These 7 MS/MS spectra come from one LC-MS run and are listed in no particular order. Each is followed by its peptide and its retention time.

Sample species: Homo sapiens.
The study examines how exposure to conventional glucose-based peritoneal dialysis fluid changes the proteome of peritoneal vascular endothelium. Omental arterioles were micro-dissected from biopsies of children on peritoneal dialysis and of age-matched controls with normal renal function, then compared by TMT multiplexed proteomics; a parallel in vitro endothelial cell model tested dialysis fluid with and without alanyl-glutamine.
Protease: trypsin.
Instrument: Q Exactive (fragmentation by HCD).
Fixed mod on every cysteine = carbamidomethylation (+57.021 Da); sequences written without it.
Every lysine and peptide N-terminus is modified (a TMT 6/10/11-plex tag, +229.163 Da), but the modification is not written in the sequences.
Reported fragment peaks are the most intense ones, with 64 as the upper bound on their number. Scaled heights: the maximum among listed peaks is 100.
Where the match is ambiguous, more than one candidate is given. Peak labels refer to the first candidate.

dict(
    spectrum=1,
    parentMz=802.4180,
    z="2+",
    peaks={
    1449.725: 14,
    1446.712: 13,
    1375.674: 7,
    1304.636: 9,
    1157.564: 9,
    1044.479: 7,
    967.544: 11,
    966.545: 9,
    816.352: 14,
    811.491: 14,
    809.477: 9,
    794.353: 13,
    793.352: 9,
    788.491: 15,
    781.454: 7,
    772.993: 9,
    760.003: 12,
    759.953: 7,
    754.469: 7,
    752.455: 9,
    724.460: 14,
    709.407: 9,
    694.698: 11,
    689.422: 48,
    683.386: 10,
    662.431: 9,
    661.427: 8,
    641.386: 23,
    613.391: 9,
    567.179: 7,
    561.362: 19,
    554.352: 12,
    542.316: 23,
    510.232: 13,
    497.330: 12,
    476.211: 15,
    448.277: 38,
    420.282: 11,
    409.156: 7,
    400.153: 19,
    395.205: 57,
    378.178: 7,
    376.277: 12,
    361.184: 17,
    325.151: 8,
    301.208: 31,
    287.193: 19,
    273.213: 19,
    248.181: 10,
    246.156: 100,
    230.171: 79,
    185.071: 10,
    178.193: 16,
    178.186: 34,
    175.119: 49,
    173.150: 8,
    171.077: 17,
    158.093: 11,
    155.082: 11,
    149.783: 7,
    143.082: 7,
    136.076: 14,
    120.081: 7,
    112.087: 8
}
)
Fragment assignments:
* 175.119 = y1
* 246.156 = y2
* 361.184 = y3
* 476.211 = y4
* 816.352 = y7
* 301.208 = b1
* 448.277 = b2
* 561.362 = b3
* 689.422 = b4
* 788.491 = b5
* 158.093 = y1-NH3
* 273.213 = a1
* 420.282 = a2
* 661.427 = a4
* 112.087 = immonium R-NH3
* 120.081 = immonium F
* 230.171 = intact tag
Rank 1: AFIQVPQDDDAR (99%)
Retention time: 70.9 min

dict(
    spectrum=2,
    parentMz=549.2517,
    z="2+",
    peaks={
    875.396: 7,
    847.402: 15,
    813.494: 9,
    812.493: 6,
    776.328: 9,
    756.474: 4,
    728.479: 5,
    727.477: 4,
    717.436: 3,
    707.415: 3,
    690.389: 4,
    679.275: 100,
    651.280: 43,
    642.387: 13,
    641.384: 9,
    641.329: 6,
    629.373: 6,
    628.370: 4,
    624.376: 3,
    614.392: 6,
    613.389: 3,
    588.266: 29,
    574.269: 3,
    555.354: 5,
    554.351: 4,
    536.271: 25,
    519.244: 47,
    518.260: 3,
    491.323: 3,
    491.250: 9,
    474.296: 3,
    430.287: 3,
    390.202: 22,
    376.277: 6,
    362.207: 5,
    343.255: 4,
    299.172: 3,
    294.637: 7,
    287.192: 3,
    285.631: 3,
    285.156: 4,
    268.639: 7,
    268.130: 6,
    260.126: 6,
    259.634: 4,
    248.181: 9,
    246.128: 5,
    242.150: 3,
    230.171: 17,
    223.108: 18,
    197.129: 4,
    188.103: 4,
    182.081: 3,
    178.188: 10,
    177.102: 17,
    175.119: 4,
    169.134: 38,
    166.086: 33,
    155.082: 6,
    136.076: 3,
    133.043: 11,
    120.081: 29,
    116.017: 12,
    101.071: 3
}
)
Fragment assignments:
* 166.086 = y1
* 223.108 = y2
* 390.202 = b1
* 519.244 = b2
* 679.275 = b3
* 776.328 = b4
* 875.396 = b5
* 362.207 = a1
* 491.250 = a2
* 651.280 = a3
* 847.402 = a5
* 169.134 = int PV-CO
* 197.129 = int PV
* 120.081 = immonium F
* 133.043 = immonium C(cam)
* 230.171 = intact tag
Rank 1: CECPVGF (98%)
Retention time: 71.2 min

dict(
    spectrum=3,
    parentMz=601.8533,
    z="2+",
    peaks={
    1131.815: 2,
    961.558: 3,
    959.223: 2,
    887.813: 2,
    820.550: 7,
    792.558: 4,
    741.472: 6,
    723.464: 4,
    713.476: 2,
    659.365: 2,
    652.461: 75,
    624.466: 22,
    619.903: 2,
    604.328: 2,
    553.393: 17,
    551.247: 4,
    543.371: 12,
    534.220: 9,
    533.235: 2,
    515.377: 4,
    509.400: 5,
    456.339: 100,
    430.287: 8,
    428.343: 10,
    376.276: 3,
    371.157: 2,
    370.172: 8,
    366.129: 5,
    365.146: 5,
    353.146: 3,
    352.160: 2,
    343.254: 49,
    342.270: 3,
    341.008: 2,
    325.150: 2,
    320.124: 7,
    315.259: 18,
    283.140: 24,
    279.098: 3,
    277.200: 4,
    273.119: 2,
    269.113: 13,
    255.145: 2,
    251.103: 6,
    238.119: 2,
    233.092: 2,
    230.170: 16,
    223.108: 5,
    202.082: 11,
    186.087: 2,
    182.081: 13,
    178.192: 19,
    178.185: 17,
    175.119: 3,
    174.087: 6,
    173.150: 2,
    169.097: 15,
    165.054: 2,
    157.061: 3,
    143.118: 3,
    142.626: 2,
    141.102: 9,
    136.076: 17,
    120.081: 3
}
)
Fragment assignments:
* 182.081 = y1
* 269.113 = y2
* 551.247 = y5
* 343.254 = b1
* 456.339 = b2
* 553.393 = b3
* 652.461 = b4
* 820.550 = b6
* 251.103 = y2-H2O
* 365.146 = y3-H2O
* 366.129 = y3-NH3
* 533.235 = y5-H2O
* 534.220 = y5-NH3
* 315.259 = a1
* 428.343 = a2
* 624.466 = a4
* 792.558 = a6
* 141.102 = int PA-CO
* 169.097 = int PA
* 174.087 = int NS-CO
* 186.087 = int AN
* 202.082 = int NS
* 273.119 = int ANS
* 283.140 = int PAN
* 370.172 = int PANS
* 136.076 = immonium Y
* 230.170 = intact tag
Rank 1: LIPVPANSY (99%)
Retention time: 94.6 min

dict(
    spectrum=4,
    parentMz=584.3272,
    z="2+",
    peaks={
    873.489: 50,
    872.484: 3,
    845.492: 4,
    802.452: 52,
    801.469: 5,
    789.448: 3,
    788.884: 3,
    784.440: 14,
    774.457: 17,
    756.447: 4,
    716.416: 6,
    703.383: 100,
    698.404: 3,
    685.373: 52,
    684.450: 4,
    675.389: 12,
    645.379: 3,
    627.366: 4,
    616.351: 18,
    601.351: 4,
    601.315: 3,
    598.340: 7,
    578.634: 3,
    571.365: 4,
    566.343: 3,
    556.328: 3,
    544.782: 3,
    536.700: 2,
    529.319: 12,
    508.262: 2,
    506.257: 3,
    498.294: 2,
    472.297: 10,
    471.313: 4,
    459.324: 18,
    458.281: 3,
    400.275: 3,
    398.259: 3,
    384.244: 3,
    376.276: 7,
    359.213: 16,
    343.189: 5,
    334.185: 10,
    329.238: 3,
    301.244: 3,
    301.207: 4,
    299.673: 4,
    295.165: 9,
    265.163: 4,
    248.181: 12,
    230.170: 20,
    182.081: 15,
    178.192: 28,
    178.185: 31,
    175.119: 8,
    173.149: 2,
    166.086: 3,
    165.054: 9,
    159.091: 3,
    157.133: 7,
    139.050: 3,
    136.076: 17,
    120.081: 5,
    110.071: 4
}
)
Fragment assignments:
* 182.081 = y1
* 295.165 = y2
* 359.213 = b1
* 472.297 = b2
* 529.319 = b3
* 616.351 = b4
* 703.383 = b5
* 802.452 = b6
* 873.489 = b7
* 598.340 = b4-H2O
* 685.373 = b5-H2O
* 784.440 = b6-H2O
* 675.389 = a5
* 774.457 = a6
* 845.492 = a7
* 136.076 = immonium Y
* 230.170 = intact tag
Rank 1: ELGSSVALY (99%)
Retention time: 85.6 min

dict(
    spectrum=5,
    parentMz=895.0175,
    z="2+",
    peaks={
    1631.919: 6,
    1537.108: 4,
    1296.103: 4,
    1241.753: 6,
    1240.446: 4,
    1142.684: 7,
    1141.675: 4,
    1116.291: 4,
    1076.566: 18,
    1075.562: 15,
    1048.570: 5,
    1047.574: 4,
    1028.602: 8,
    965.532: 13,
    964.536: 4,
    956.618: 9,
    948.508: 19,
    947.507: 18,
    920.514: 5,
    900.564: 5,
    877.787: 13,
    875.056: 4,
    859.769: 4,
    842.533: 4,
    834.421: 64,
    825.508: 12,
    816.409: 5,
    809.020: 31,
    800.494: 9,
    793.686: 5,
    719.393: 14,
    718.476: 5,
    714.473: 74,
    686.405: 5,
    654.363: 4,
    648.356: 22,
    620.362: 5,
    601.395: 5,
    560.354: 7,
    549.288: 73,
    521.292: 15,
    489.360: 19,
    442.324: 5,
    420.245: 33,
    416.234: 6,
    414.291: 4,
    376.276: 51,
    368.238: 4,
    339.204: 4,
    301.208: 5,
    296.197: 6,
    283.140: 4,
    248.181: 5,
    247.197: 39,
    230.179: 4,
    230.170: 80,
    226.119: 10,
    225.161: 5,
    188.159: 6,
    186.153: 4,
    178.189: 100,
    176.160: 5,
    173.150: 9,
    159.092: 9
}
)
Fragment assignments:
* 376.276 = y1
* 489.360 = y2
* 714.473 = y4
* 842.533 = y5
* 1141.675 = y8
* 420.245 = b1
* 549.288 = b2
* 648.356 = b3
* 719.393 = b4
* 834.421 = b5
* 947.507 = b6
* 1075.562 = b7
* 825.508 = y5-NH3
* 816.409 = b5-H2O
* 521.292 = a2
* 620.362 = a3
* 1047.574 = a7
* 226.119 = int QP
* 339.204 = int LQP
* 159.092 = immonium W
* 230.170 = intact tag
* 948.508 = b6 isotope
* 1048.570 = a7 isotope
* 1076.566 = b7 isotope
Rank 1: W[Trp->Kynurenin]EVADLQPQLK (90%)
Retention time: 91.2 min

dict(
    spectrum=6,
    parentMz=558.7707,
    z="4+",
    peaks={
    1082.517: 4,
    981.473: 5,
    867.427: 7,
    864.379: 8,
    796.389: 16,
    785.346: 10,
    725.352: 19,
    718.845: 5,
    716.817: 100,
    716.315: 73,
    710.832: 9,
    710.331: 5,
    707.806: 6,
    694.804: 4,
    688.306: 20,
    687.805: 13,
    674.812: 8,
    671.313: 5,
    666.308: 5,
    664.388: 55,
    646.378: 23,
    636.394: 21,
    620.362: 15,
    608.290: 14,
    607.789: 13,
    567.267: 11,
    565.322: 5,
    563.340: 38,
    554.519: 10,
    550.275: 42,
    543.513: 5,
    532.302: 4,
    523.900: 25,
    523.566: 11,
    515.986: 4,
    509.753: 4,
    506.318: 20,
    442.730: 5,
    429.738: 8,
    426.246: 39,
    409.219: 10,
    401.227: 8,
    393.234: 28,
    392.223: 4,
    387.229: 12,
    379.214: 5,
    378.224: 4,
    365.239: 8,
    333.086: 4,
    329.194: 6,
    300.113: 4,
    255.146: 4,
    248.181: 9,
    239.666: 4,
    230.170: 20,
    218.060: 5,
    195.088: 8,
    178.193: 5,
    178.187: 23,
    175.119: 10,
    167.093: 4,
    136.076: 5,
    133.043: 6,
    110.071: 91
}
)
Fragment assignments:
* 175.119 = y1
* 329.194 = y3
* 426.246 = y4
* 442.730 = y8++
* 550.275 = y10++
* 607.789 = y11++
* 687.805 = y12++
* 716.315 = y13++
* 523.566 = y14+++
* 393.234 = b1
* 506.318 = b2
* 563.340 = b3
* 664.388 = b4
* 401.227 = b5++
* 429.738 = b6++
* 509.753 = b7++
* 567.267 = b8++
* 674.812 = b10++
* 710.331 = b11++
* 255.146 = y2-NH3
* 409.219 = y4-NH3
* 565.322 = y5-NH3
* 725.352 = y6-NH3
* 796.389 = y7-NH3
* 867.427 = y8-NH3
* 981.473 = y9-NH3
* 1082.517 = y10-NH3
* 707.806 = y13-NH3++
* 646.378 = b4-H2O
* 392.223 = b5-H2O++
* 365.239 = a1
* 636.394 = a4
* 554.519 = p-NH3++++
* 167.093 = int HG-CO
* 195.088 = int HG
* 218.060 = int GC
* 333.086 = int GCD
* 110.071 = immonium H
* 133.043 = immonium C(cam)
* 136.076 = immonium Y
* 230.170 = intact tag
* 608.290 = y11++ isotope
* 688.306 = y12++ isotope
* 710.832 = b11++ isotope
* 716.817 = y13++ isotope
Rank 1: YIGTHGCDTNAACRPGPR (99%)
Retention time: 36.6 min

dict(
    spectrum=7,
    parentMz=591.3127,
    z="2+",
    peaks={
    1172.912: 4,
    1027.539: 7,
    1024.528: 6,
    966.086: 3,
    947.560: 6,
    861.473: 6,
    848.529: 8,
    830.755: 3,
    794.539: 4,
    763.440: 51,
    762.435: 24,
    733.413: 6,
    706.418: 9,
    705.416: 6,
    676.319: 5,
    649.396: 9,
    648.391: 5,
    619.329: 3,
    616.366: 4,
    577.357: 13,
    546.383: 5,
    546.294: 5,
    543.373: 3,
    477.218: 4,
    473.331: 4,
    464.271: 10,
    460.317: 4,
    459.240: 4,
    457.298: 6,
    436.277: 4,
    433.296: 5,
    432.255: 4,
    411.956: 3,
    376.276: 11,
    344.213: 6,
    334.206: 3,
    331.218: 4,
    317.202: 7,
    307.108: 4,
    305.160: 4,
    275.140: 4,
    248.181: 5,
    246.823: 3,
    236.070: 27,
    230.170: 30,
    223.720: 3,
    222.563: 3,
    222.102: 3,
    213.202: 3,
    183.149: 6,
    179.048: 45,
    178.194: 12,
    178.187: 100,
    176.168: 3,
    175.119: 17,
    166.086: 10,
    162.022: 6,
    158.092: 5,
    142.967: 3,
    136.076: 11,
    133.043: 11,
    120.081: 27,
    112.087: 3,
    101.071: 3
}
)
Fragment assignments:
* 179.048 = y1
* 236.070 = y2
* 307.108 = y3
* 477.218 = y5
* 317.202 = b1
* 464.271 = b2
* 577.357 = b3
* 648.391 = b4
* 705.416 = b5
* 762.435 = b6
* 436.277 = a2
* 120.081 = immonium F
* 133.043 = immonium C(cam)
* 230.170 = intact tag
Rank 1: SFLAGGIAGC (99%)
Retention time: 86.6 min